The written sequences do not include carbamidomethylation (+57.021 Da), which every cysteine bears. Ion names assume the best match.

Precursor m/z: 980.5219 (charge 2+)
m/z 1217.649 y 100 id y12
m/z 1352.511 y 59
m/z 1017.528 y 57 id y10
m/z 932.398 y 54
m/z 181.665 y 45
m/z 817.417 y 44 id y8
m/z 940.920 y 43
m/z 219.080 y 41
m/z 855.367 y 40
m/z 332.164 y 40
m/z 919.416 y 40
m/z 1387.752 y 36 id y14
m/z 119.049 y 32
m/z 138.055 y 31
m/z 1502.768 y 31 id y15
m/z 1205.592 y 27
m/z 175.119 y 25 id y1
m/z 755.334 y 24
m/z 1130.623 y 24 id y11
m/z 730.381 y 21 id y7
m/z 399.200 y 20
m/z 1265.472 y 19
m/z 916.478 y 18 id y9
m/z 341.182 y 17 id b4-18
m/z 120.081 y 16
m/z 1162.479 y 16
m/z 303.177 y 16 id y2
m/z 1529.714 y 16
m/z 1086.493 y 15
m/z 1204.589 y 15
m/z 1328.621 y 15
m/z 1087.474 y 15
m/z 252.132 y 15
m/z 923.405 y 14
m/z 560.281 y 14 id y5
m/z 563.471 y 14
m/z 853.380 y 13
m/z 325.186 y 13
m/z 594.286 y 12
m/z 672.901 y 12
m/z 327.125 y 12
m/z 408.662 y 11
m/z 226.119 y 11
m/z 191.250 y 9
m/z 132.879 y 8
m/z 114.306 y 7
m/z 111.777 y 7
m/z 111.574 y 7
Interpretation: GSITVDGISLTVSGLGAEQR
Confidence: 99%
Mods: none
Elemental formula: C82H142N24O31
Mass error: +1.0 ppm
Cleavages seen: 11 of 19
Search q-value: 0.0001
Protein: Riboflavin synthase (ribE, P9WK35)
Organism: Mycobacterium tuberculosis
Precursor neutral mass: 1959.029 Da
Order taken from the database: G1-V5, G7-I8, G14-L15, G16-E18

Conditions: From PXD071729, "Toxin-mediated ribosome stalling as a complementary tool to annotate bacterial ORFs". Derived from Mycobacterium tuberculosis H37Rv. The protease here was trypsin. What were the spectra measured on? Orbitrap Eclipse.